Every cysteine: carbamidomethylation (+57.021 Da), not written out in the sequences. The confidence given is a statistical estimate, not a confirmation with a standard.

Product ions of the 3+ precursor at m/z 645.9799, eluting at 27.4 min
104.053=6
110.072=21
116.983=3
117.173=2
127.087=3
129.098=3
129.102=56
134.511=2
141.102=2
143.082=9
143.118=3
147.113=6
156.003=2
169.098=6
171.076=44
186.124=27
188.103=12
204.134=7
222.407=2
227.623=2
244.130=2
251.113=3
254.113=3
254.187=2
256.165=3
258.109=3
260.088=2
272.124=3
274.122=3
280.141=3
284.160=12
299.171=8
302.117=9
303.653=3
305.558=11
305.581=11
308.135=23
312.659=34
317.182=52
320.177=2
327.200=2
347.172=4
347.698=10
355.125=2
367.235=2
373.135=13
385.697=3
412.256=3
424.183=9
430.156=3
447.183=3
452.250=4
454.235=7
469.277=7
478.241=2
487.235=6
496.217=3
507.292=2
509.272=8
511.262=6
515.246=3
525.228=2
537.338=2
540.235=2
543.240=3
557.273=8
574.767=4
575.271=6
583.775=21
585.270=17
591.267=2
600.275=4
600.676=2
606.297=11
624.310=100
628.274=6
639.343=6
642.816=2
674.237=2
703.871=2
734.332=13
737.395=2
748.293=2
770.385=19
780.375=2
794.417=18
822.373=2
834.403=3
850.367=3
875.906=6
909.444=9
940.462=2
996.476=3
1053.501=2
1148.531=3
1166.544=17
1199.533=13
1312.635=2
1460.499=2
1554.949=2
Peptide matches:
- GKP[+15.9949]GLP[+15.9949]GMP[+15.9949]GSDGLP[+15.9949]GHP[+15.9949]GK - 70%
- something unlisted - 30%
Peak annotations: 104.05 -> imm(M); 110.07 -> imm(H); 129.10 -> y1-H2O; 143.08 -> internal-P[+15.9949]G-CO; 147.11 -> y1; 169.10 -> b2-NH3; 171.08 -> internal-P[+15.9949]G; 186.12 -> b2; 204.13 -> y2; 227.62 -> y4++; 251.11 -> internal-HP[+15.9949]; 258.11 -> internal-P[+15.9949]GS; 260.09 -> internal-GSD; 284.16 -> internal-P[+15.9949]GL; 299.17 -> b3; 302.12 -> internal-P[+15.9949]GM; 308.14 -> internal-P[+15.9949]GH; 312.66 -> y6++; 317.18 -> y3; 320.18 -> b7++; 373.14 -> internal-P[+15.9949]GSD; 385.70 -> b8++; 412.26 -> internal-KP[+15.9949]GL; 430.16 -> internal-P[+15.9949]GSDG; 452.25 -> b5-NH3; 469.28 -> b5; 511.26 -> y5; 543.24 -> internal-P[+15.9949]GSDGL; 574.77 -> y12-H2O++; 583.78 -> y12++; 585.27 -> internal-P[+15.9949]GLP[+15.9949]GM; 591.27 -> b13-H2O++; 600.28 -> b13++; 624.31 -> y6; 639.34 -> b7; 734.33 -> y15++; 737.40 -> y7; 770.39 -> b8; 794.42 -> y8; 875.91 -> y18++; 909.44 -> y9; 940.46 -> b10; 996.48 -> y10; 1053.50 -> y11; 1148.53 -> y12-H2O; 1166.54 -> y12; 1199.53 -> b13

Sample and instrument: This one is from Mus musculus. Experimental condition: treatment: pulsed SILAC heavy lysine diet. Proteolytic enzyme: trypsin. Fragmented by HCD.